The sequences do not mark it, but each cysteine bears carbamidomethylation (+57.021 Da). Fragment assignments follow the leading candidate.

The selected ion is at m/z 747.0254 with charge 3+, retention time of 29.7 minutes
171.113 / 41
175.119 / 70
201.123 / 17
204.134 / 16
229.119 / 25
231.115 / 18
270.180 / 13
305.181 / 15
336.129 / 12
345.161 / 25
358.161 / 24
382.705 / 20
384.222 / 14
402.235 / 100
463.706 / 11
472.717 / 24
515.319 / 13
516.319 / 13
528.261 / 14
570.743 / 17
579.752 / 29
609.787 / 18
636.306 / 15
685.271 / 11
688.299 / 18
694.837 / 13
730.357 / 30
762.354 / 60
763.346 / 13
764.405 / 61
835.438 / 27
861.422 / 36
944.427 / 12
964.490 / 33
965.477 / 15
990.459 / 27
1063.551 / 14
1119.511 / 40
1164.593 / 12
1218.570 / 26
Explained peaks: 764.405 y6 | 382.705 y6(2+) | 835.438 y7 | 964.490 y8 | 1063.551 y9 | 1164.593 y10 | 944.427 b8 | 472.717 b8(2+) | 336.129 b3-H2O | 685.271 b6-H2O | 463.706 b8-H2O(2+) | 579.752 b10-H2O(2+)
Peptide call: ESHPHDIQMTVEAPNYSRK - 90%
Modified residues: none
Explained intensity: 26%
Cleavages seen: 6 of 18
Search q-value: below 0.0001

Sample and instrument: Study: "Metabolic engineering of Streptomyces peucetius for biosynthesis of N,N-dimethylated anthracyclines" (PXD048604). The sample was taken from Streptomyces peucetius subsp. caesius. Digested with trypsin. Tandem mass spectra were obtained on Q Exactive HF by means of HCD fragmentation.